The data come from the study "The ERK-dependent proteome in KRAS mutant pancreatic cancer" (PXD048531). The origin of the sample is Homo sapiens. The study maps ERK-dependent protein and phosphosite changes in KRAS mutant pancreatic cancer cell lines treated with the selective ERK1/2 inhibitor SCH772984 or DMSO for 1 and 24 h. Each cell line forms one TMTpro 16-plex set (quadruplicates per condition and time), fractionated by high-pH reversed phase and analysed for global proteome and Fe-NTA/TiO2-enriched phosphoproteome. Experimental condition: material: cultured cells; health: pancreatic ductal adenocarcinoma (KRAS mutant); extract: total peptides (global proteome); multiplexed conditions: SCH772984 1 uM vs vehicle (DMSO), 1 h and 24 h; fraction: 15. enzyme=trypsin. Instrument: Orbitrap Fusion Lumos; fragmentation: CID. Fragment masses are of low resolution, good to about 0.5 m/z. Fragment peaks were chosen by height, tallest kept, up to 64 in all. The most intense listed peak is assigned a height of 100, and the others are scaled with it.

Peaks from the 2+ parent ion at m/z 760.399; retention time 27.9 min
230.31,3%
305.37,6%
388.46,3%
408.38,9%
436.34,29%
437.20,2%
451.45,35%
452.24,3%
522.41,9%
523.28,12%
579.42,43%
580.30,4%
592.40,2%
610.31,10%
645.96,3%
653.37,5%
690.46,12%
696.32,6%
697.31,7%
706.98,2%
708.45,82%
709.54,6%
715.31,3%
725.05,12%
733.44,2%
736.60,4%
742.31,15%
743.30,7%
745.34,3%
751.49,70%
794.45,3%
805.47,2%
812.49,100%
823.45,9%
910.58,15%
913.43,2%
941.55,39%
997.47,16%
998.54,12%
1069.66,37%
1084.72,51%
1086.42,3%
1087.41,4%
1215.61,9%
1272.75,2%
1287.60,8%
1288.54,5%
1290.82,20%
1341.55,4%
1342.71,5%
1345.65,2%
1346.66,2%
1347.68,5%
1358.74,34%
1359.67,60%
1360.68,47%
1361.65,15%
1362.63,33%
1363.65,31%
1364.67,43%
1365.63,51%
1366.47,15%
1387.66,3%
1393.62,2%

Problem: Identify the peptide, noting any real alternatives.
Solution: [+304.2071]-MSSSDEGAK[+304.2071] (prob. 0.99)

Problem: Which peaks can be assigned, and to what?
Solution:
y1	451.45
y2	522.41
y3	579.42
y4	708.45
y5	823.45
y6	910.58
y7	997.47
y8	1084.72
b1	436.34
b2	523.28
b3	610.31
b4	697.31
b5	812.49
b6	941.55
b7	998.54
b8	1069.66
y4-H2O	690.46
y5-H2O	805.47
b3-H2O	592.40
b5-H2O	794.45
a1	408.38
a6	913.43
parent-H2O++	751.49
b1 iso1	437.20
y3 iso1	580.30
y4 iso1	709.54

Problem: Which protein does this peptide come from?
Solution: Sialidase-1 (NEU1, Q99519), residues 99 to 107.

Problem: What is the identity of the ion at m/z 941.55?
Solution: mz=941.55; ion=b6; description=the first 6 residues (MSSSDE), charge 1+